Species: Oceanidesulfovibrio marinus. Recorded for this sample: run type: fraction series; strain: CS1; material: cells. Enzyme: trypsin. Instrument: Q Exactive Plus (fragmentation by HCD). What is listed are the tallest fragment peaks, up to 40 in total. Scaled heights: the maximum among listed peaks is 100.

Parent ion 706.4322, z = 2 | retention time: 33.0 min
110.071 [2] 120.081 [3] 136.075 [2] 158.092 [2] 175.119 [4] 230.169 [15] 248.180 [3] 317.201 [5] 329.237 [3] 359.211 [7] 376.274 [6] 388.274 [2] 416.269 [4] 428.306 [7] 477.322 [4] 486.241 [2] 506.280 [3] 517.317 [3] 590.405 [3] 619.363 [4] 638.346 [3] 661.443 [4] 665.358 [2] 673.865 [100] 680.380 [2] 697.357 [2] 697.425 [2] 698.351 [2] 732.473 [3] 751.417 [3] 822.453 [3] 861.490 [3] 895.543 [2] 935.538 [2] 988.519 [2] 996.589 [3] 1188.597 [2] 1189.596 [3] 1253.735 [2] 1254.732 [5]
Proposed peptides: {"(+229.16)-SVTYAALTK(+229.16)": 0.99}
Modifications: a TMT 6/10/11-plex tag on the N-terminus and a TMT 6/10/11-plex tag on K9
Molecular formula: C59[13C]8H112N12[15N]2O18
Calculated mass: 1410.8488 Da
Precursor mass error: +0.7 ppm
Intensity explained: 28%
Backbone bonds with an ion: 8 of 8
Measured neutral mass: 1410.850 Da
Residues whose order the peaks leave open: none
Labelled peaks: {"376.274": "y1", "477.322": "y2", "590.405": "y3", "661.443": "y4", "732.473": "y5", "895.543": "y6", "996.589": "y7", "317.201": "b1", "416.269": "b2", "517.317": "b3", "680.380": "b4", "751.417": "b5", "822.453": "b6", "935.538": "b7", "388.274": "a2", "697.425": "p-H2O++", "136.075": "Y immonium", "230.169": "intact tag"}